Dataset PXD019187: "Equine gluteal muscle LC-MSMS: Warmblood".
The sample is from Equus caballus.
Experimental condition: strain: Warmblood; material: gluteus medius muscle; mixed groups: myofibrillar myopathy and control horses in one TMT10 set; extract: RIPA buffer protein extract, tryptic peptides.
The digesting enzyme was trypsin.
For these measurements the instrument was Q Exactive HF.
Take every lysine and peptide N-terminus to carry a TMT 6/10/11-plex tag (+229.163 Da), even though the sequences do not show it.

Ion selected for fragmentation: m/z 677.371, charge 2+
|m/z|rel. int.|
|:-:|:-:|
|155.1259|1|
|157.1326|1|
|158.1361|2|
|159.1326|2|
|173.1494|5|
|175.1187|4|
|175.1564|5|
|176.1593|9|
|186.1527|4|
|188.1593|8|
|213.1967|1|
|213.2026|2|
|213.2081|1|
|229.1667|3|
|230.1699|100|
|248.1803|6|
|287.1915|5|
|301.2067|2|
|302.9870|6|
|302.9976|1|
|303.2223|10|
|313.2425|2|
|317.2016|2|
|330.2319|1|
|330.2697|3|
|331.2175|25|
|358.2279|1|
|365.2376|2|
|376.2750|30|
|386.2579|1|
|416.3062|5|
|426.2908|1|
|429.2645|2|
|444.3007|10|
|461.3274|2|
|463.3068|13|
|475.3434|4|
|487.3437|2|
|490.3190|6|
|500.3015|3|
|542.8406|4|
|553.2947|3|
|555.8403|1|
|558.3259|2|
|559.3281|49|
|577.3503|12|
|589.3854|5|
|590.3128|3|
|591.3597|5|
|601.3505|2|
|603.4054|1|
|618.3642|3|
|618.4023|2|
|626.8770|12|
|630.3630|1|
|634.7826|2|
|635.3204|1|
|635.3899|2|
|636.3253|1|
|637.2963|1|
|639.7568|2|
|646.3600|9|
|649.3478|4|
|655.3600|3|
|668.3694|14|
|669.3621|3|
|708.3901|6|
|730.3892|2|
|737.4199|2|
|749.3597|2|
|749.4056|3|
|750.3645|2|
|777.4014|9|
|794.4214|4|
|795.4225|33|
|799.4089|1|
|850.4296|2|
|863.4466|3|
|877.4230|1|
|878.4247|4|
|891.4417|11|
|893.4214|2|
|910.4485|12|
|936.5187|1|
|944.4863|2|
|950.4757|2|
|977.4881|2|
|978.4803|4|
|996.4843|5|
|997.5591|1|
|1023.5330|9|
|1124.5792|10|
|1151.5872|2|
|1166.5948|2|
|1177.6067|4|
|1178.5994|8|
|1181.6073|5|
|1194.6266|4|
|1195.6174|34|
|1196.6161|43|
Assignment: TLDSMNSK
Estimated confidence: firm
Next best: -
Elemental formula: C51[13C]8H102N12[15N]2O19S
Theoretical neutral mass: 1352.7375 Da
Explained intensity: 55%
Bond coverage: 7 of 7
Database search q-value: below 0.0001
Residues the ladder does not order: none
Peak annotations:
m/z 376.2750: y1+
m/z 463.3068: y2+
m/z 577.3503: y3+
m/z 708.3901: y4+
m/z 795.4225: y5+
m/z 910.4485: y6+
m/z 1023.5330: y7+
m/z 331.2175: b1+
m/z 444.3007: b2+
m/z 559.3281: b3+
m/z 646.3600: b4+
m/z 777.4014: b5+
m/z 891.4417: b6+
m/z 978.4803: b7+
m/z 893.4214: y6-NH3+
m/z 426.2908: b2-H2O+
m/z 303.2223: a1+
m/z 416.3062: a2+
m/z 618.3642: a4+
m/z 749.4056: a5+
m/z 863.4466: a6+
m/z 950.4757: a7+
m/z 668.3694: prec-H2O++
m/z 230.1699: tag ion